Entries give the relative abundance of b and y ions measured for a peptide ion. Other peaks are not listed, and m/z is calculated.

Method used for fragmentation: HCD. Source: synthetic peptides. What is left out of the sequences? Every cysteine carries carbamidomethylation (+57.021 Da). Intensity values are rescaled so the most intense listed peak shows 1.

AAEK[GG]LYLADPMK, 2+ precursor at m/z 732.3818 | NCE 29
143.081[0.110] (b2)
147.113[0.190] (y1)
272.124[0.030] (b3)
278.153[0.080] (y2)
375.206[1.000] (y3)
490.233[0.220] (y4)
514.262[0.180] (b4)
561.270[0.270] (y5)
596.823[0.110] (y9^2+)
627.346[0.210] (b5)
661.345[0.090] (y10^2+)
674.354[0.330] (y6)
696.863[0.060] (y11^2+)
790.409[0.100] (b6)
837.417[0.790] (y7)
903.493[0.070] (b7)
950.502[0.600] (y8)
974.531[0.060] (b8)
1089.557[0.070] (b9)
1192.639[0.100] (y9)
1321.682[0.040] (y10)

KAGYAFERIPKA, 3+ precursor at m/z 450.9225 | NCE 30
200.139[0.111] (b2)
218.150[0.296] (y2)
257.161[0.111] (b3)
292.698[0.074] (y5^2+)
315.203[0.667] (y3)
357.219[0.074] (y6^2+)
420.224[0.185] (b4)
430.753[0.185] (y7^2+)
462.240[0.963] (b8^2+)
466.272[0.370] (y8^2+)
491.261[0.370] (b5)
518.782[0.667] (b9^2+)
547.803[0.481] (y9^2+)
567.309[0.259] (b10^2+)
576.314[1.000] (y10^2+)
584.388[0.148] (y5)
611.833[0.926] (y11^2+)
631.356[0.222] (b11^2+)
638.330[0.074] (b6)
713.430[0.370] (y6)
860.499[0.593] (y7)
931.536[0.630] (y8)

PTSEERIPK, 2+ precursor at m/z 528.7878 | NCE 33
147.113[0.080] (y1)
199.108[0.250] (b2)
244.166[0.270] (y2)
286.140[0.020] (b3)
350.667[0.070] (b6^2+)
357.250[0.020] (y3)
407.209[0.040] (b7^2+)
415.182[0.020] (b4)
429.738[0.060] (y7^2+)
480.261[0.160] (y8^2+)
513.351[0.070] (y4)
642.393[0.200] (y5)
700.326[0.190] (b6)
771.436[0.130] (y6)
813.410[0.160] (b7)
858.468[1.000] (y7)
959.516[0.970] (y8)

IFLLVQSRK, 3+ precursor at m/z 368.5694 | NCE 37
147.113[0.030] (y1)
261.160[0.610] (b2)
303.214[0.030] (y2)
309.190[0.090] (y5^2+)
365.732[0.060] (y6^2+)
374.244[0.070] (b3)
390.246[0.170] (y3)
422.274[0.020] (y7^2+)
518.305[0.800] (y4)
617.373[1.000] (y5)
714.455[0.050] (b6)
730.457[0.680] (y6)
843.541[0.090] (y7)

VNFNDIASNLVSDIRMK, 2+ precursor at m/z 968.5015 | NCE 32
147.113[0.140] (y1)
214.119[0.420] (b2)
361.187[0.120] (b3)
434.254[0.220] (y3)
547.338[0.700] (y4)
590.257[0.320] (b5)
662.365[0.120] (y5)
703.341[0.130] (b6)
731.390[0.060] (y13^2+)
749.397[0.590] (y6)
788.412[0.150] (y14^2+)
848.466[0.380] (y7)
861.946[0.350] (y15^2+)
918.967[0.120] (y16^2+)
961.550[0.220] (y8)
1075.593[0.290] (y9)
1162.625[0.630] (y10)
1233.662[1.000] (y11)
1346.746[0.260] (y12)
1461.773[0.150] (y13)
1575.816[0.110] (y14)

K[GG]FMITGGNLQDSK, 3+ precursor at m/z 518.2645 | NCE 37
147.113[0.190] (y1)
234.145[0.480] (y2)
349.172[0.370] (y3)
390.214[0.250] (b2)
477.230[0.320] (y4)
521.254[1.000] (b3)
590.314[0.270] (y5)
634.338[0.330] (b4)
704.357[0.150] (y6)
761.379[0.160] (y7)
792.407[0.040] (b6)
818.400[0.420] (y8)
919.448[0.200] (y9)
963.472[0.060] (b8)

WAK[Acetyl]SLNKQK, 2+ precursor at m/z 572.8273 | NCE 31
147.113[0.240] (y1)
258.124[0.250] (b2)
275.171[0.140] (y2)
403.266[0.140] (y3)
428.229[0.540] (b3)
435.745[0.070] (b7^2+)
444.269[0.650] (y7^2+)
479.788[0.530] (y8^2+)
499.775[0.020] (b8^2+)
515.261[0.060] (b4)
517.309[0.210] (y4)
628.345[0.020] (b5)
630.393[0.220] (y5)
717.425[0.920] (y6)
870.483[0.170] (b7)
887.531[1.000] (y7)
958.568[0.750] (y8)
998.542[0.130] (b8)

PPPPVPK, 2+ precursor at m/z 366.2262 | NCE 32
147.113[0.160] (y1)
195.113[0.250] (b2)
220.647[0.010] (y4^2+)
244.166[0.770] (y2)
269.173[0.260] (y5^2+)
292.166[0.060] (b3)
317.700[0.520] (y6^2+)
343.234[0.030] (y3)
389.218[0.060] (b4)
440.287[0.200] (y4)
488.287[0.410] (b5)
537.340[1.000] (y5)
634.392[0.510] (y6)

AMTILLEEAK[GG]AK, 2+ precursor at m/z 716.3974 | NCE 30
147.113[0.600] (y1)
203.085[0.190] (b2)
218.150[0.580] (y2)
304.133[0.580] (b3)
417.217[0.310] (b4)
460.288[0.300] (y3)
530.301[0.160] (b5)
531.325[0.300] (y4)
643.385[0.080] (b6)
660.367[0.470] (y5)
789.410[0.830] (y6)
902.494[1.000] (y7)
1015.578[0.710] (y8)
1128.662[0.180] (y9)
1229.710[0.090] (y10)

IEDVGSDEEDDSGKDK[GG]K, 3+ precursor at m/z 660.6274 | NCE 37
147.113[0.310] (y1)
243.134[0.780] (b2)
358.161[0.770] (b3)
389.251[1.000] (y2)
504.278[0.410] (y3)
689.394[0.350] (y5)
733.816[0.200] (y12^2+)
762.326[0.460] (y13^2+)
776.426[0.680] (y6)
869.374[0.150] (y15^2+)
891.453[0.430] (y7)
1006.480[0.510] (y8)
1264.565[0.230] (y10)

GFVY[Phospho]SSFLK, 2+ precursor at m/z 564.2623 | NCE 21
147.113[0.060] (y1)
205.097[0.450] (b2)
260.197[0.040] (y2)
304.166[0.220] (b3)
407.265[0.030] (y3)
462.217[1.000] (y7^2+)
494.297[0.040] (y4)
535.752[0.120] (y8^2+)
547.195[0.090] (b4)
581.329[0.160] (y5)
634.227[0.010] (b5)
824.359[0.720] (y6)
868.328[0.010] (b7)
923.427[0.610] (y7)
981.412[0.030] (b8)

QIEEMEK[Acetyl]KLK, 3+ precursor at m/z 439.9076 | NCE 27
147.113[0.270] (y1)
194.650[0.010] (y3^2+)
242.150[0.050] (b2)
260.197[0.170] (y2)
279.702[0.220] (y4^2+)
344.224[0.110] (y5^2+)
388.292[0.170] (y3)
409.744[0.600] (y6^2+)
474.265[0.400] (y7^2+)
538.786[1.000] (y8^2+)
558.397[0.380] (y4)
586.305[0.080] (b9^2+)
595.328[0.180] (y9^2+)
687.440[0.370] (y5)
818.480[0.220] (y6)
947.523[0.060] (y7)